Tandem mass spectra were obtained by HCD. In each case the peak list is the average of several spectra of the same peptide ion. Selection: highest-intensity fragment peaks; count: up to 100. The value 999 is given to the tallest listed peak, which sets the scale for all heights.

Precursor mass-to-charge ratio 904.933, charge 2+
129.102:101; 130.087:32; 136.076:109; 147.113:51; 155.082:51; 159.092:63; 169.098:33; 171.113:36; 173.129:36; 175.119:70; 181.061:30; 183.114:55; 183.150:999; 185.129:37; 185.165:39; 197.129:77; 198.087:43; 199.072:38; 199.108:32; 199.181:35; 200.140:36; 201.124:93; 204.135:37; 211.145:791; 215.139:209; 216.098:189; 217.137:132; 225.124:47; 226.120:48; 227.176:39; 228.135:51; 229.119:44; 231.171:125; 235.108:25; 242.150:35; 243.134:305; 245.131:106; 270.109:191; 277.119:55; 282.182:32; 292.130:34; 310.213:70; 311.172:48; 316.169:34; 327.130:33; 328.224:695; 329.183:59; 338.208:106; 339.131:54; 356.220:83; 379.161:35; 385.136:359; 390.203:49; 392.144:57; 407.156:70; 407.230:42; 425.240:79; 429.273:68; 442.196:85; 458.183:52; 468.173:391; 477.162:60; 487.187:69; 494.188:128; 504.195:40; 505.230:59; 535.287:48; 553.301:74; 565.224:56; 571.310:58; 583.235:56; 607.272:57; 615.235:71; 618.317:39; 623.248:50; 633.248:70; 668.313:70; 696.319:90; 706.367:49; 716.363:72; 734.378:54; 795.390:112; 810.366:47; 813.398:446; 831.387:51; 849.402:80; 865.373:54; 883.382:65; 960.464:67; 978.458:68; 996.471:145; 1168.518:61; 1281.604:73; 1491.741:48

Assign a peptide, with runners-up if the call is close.
ELLSQYDFPGDDTPIV - 99%

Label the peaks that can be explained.
imm(Y) at 136.076 | a2 at 215.139 | b2-H2O at 225.124 | y2 at 231.171 | b2 at 243.134 | int PGD at 270.109 | y3-H2O at 310.213 | int LSQ-H2O at 311.172 | y3 at 328.224 | int LSQ at 329.183 | b3-H2O at 338.208 | b3 at 356.220 | int SQY at 379.161 | int PGDD at 385.136 | int QYD at 407.156 | b4-H2O at 425.240 | y4 at 429.273 | int SQYD at 494.188 | b5-H2O at 553.301 | b5 at 571.310 | int PGDDTP at 583.235 | b6 at 734.378 | y8-H2O at 795.390 | y8 at 813.398 | b7-H2O at 831.387 | b7 at 849.402 | y9 at 960.464 | b8-H2O at 978.458 | b8 at 996.471

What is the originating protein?
Elongation factor Tu 2 (tufB, P0CE48), residues 156 to 171 (shared; other genes: 1).

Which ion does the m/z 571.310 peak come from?
The ion observed at m/z 571.310 is b5. It represents the first 5 residues (ELLSQ), charge 1+.

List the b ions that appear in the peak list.
b2, b3, b5, b6, b7 and b8.

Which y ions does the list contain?
y2, y3, y4, y8 and y9.